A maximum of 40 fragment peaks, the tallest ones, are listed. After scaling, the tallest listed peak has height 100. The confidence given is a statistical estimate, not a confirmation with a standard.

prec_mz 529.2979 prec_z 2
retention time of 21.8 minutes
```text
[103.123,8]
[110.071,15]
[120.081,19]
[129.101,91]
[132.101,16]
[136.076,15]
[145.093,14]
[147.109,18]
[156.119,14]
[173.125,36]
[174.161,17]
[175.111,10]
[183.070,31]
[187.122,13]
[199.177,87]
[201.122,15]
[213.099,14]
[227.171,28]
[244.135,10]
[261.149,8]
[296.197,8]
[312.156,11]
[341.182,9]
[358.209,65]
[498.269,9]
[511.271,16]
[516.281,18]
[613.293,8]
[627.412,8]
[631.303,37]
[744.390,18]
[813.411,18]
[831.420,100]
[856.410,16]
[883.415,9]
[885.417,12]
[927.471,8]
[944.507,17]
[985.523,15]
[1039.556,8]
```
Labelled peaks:
mz,ion
358.209,y3 +PNK
516.281,y5 +GT
631.303,y6 +D
744.390,y7 +L
831.420,y8 +S
944.507,y9 +L
129.101,y1-H2O
341.182,y3-NH3
498.269,y5-H2O
613.293,y6-H2O
813.411,y8-H2O
927.471,y9-NH3
296.197,b3-H2O
201.122,int LS
Leading candidate: LLSLDGTPNK
Match confidence: confident
Mods: none; Chemical formula: C46H80N12O16; Error: -0.3 ppm; Backbone bonds with an ion: 6 of 9; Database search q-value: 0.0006

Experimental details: Enzyme: trypsin.